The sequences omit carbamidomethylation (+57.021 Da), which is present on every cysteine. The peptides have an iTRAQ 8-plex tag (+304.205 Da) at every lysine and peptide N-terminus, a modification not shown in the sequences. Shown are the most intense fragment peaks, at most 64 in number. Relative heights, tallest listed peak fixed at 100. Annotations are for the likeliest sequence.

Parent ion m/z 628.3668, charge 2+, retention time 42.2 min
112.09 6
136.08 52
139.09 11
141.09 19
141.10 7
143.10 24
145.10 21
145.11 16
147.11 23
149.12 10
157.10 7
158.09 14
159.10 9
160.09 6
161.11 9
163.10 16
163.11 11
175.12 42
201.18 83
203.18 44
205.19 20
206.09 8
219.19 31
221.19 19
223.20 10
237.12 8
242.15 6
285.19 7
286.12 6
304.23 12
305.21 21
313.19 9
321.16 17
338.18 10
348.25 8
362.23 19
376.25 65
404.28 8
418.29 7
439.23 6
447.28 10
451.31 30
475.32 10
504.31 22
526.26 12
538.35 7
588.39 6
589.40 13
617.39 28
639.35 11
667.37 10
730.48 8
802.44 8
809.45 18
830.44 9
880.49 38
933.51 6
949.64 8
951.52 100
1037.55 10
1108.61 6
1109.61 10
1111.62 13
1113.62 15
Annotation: 175.12 is y1 +R, 338.18 is y2 +Y, 439.23 is y3 +T, 526.26 is y4 +S, 639.35 is y5 +L, 809.45 is y7 +GL, 880.49 is y8 +A, 376.25 is b1 +A, 504.31 is b3 +AG, 617.39 is b4 +L, 730.48 is b5 +L, 158.09 is y1-NH3, 321.16 is y2-NH3, 348.25 is a1, 589.40 is a4, 242.15 is int. AGL, 112.09 is Imm-R-NH3, 136.08 is Imm-Y, 305.21 is whole tag
Ranked matches:
- AAGLLSTYR: 0.99
Theoretical neutral mass: 1254.7239 Da
Precursor error: -3.9 ppm
Cleavages seen: 8 of 8
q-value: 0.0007
Protein's organism: Homo sapiens
Stretches of unproven order: none

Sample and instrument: The sample derives from Homo sapiens. Sample details: material: uterosacral ligament connective tissue. The sample was digested using trypsin. The instrument used was Q Exactive.